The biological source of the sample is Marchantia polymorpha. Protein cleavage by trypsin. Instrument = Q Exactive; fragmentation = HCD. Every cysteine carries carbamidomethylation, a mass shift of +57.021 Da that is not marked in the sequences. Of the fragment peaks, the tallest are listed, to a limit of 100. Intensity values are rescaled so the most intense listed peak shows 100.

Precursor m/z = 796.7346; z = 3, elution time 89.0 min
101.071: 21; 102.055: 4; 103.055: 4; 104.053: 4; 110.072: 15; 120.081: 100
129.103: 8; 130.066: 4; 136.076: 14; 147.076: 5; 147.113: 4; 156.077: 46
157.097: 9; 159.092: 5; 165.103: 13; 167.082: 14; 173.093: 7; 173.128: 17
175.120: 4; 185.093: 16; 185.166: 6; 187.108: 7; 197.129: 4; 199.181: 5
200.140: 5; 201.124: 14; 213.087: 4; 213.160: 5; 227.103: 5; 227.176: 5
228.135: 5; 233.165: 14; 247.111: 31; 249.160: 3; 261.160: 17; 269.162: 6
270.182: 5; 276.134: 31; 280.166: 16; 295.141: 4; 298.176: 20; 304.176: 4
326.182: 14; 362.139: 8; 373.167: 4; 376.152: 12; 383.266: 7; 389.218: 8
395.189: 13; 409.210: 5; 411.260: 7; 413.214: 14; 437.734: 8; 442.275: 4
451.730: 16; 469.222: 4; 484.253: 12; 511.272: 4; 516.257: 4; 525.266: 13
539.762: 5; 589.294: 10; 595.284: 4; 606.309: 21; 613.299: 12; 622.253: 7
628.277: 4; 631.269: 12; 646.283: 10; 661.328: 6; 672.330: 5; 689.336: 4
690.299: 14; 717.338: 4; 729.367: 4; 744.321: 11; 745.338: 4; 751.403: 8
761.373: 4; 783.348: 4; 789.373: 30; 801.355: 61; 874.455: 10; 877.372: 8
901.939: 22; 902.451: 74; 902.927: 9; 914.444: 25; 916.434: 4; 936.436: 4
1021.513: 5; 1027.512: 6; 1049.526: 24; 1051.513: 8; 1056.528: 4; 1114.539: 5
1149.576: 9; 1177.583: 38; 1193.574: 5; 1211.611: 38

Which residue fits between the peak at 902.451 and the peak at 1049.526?
gap=147.075; residue=phenylalanine (F); residue mass=147.068

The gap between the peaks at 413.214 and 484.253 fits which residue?
A residue mass of 71.037, that of alanine (A), matches the observed gap of 71.039.

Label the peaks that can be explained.
| m/z | ion |
|---|---|
| 120.081 | F immonium |
| 902.451 | b7 |
| 801.355 | y8 |
| 156.077 | y1 |
| 1211.611 | y12 |
| 1177.583 | b9 |
| 276.134 | int. FQ |
| 789.373 | b6 |
| 914.444 | y9 |
| 1049.526 | b8 |
| 101.071 | Q immonium |
| 606.309 | y12(2+) |
| 298.176 | int. PSL |
| 261.160 | int. LF |
| 173.128 | int. SL-CO |
| 280.166 | int. PSL-H2O |
| 185.093 | int. PS |
| 451.730 | b7(2+) |
| 110.072 | H immonium |
| 167.082 | int. PS-H2O |
| 413.214 | y4 |
| 201.124 | int. SL |
| 233.165 | int. LF-CO |
| 326.182 | y3 |
| 690.299 | b5 |
| 525.266 | b8(2+) |
| 395.189 | b6(2+) |
| 613.299 | y6 |
| 484.253 | y5 |
| 874.455 | a7 |
| 589.294 | b9(2+) |
| 157.097 | int. PS-CO |
| 389.218 | int. LFQ |
| 1051.513 | b19-H2O(2+) |
| 411.260 | int. PSLI |
| 269.162 | y2 |
| 185.166 | int. VL-CO |
| 1027.512 | y10 |
| 661.328 | y13-H2O(2+) |
| 227.103 | int. PE |
| 199.181 | int. LI-CO |
| 672.330 | b11-H2O(2+) |
| 227.176 | int. LI |
| 213.160 | int. VL |
| 595.284 | y6-H2O |
| 729.367 | b12-NH3(2+) |
| 304.176 | b2 |
| 516.257 | b8-H2O(2+) |
| 104.053 | M immonium |
| 102.055 | E immonium |
| 761.373 | a6 |
| 783.348 | y8-H2O |

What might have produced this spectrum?
- FRCPEVLFQPSLIGMEASGIH (near certain, 99%)